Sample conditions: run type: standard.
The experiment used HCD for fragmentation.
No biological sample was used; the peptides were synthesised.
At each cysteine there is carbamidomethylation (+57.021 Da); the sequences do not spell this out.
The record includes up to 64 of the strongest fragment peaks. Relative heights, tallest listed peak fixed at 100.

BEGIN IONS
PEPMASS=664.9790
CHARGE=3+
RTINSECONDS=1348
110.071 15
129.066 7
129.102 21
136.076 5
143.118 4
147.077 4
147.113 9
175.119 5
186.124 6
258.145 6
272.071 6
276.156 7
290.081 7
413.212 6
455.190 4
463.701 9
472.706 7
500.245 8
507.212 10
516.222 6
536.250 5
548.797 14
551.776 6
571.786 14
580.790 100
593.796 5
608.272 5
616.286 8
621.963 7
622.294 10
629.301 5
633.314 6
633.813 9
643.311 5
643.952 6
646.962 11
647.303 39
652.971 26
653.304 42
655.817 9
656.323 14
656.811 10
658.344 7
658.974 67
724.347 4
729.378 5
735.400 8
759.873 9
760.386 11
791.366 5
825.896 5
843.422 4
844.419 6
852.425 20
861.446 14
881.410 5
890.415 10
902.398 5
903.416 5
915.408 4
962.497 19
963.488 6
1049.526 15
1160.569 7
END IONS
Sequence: ECGKAFNHSTTLFSHEK (confidence 99%)
Molecular formula: C86H129N25O28S | Backbone bonds with an ion: 13 of 16 | Stretches of unproven order: G3-K4, F6-N7, L12-F13
Ions assigned:
  147.113 y1
  276.156 y2
  413.212 y3
  500.245 y4
  760.386 y6
  861.446 y7
  962.497 y8
  1049.526 y9
  593.796 y10²⁺
  724.347 y12²⁺
  759.873 y13²⁺
  852.425 y15²⁺
  621.963 y16³⁺
  290.081 b2
  472.706 b8²⁺
  516.222 b9²⁺
  129.102 y1-H2O
  258.145 y2-H2O
  629.301 y5-H2O
  843.422 y7-H2O
  844.419 y7-NH3
  272.071 b2-H2O
  463.701 b8-H2O²⁺
  507.212 b9-H2O²⁺
  608.272 b11-H2O²⁺
  915.408 b16-NH3²⁺
  658.974 p-H2O³⁺
  186.124 int(GK)
  110.071 imm H
  622.294 y16³⁺+i